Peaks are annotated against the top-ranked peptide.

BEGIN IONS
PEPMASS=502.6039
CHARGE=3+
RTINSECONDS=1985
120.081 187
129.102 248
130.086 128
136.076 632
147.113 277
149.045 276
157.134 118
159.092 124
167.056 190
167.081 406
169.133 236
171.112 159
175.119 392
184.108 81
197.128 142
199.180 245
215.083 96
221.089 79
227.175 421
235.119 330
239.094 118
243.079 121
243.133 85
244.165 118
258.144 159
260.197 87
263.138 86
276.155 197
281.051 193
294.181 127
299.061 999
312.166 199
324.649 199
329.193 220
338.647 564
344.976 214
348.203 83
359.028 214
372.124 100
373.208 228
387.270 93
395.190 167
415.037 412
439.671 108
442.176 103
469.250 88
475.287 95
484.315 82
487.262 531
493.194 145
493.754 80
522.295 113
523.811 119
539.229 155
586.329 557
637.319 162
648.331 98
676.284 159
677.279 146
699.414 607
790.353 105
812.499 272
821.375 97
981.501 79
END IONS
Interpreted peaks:
m/z 175.119: y1+
m/z 243.079: b2-NH3+
m/z 258.144: int VGT
m/z 312.166: y3-NH3+
m/z 329.193: y3+
m/z 338.647: b6-H2O++
m/z 348.203: int PHI
m/z 372.124: b3-NH3+
m/z 395.190: b7-H2O++
m/z 442.176: b4-H2O+
m/z 469.250: y5-H2O+
m/z 475.287: y9++
m/z 487.262: y5+
m/z 523.811: y10++
m/z 539.229: b5-H2O+
m/z 586.329: y6+
m/z 676.284: b6-H2O+
m/z 699.414: y7+
m/z 790.353: b7-NH3+
m/z 812.499: y8+
Likeliest peptide: QMEAPHIIVGTPGR, probability 99%
Elemental formula: C65H108N20O19S
Mass error: +5.2 ppm
Backbone bonds with an ion: 8 of 13
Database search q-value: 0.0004
Source protein: Eukaryotic initiation factor 4A-I (EIF4A1, P60842)
Measured neutral mass: 1504.790 Da
Termini: one end was not made by the enzyme
Order not fixed by the main ion series: Q1-A4, G10-T11, P12-G13

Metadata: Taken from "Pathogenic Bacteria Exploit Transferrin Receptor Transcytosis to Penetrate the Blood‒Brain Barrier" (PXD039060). The sample was sourced from Homo sapiens. Sample details: strain: HBMEC (human brain microvascular endothelial cells). Digest: trypsin. The peptide ions were fragmented by HCD; the mass spectrometer was Q Exactive HF.